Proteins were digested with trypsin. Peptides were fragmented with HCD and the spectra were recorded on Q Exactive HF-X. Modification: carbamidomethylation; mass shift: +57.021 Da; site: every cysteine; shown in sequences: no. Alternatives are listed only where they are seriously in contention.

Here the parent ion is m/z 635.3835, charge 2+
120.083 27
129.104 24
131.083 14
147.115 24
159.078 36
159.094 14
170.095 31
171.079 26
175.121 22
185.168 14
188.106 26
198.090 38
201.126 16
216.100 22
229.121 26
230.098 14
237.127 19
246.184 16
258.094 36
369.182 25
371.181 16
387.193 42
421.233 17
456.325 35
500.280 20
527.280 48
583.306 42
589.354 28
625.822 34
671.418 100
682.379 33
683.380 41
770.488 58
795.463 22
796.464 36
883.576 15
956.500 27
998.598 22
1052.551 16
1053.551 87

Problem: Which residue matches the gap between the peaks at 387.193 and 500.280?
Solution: That is a gap of 113.087, so it matches leucine or isoleucine (L/I) (residue mass 113.084).

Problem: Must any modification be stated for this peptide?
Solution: No, nothing to report.

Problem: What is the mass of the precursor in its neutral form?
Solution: Neutral mass = 2 × (m/z − 1.00728) = 1268.752 Da.

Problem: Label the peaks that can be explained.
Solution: 147.115 (y_1) | 246.184 (y_2) | 456.325 (y_4) | 671.418 (y_7) | 770.488 (y_8) | 883.576 (y_9) | 998.598 (y_10) | 159.078 (b_2) | 387.193 (b_4) | 500.280 (b_5) | 129.104 (y_1-H2O) | 369.182 (b_4-H2O) | 131.083 (a_2) | 198.090 (int(GGT-H2O)) | 216.100 (int(GGT))

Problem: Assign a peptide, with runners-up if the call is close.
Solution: SALDLVGGTPIVK (confidence 99%)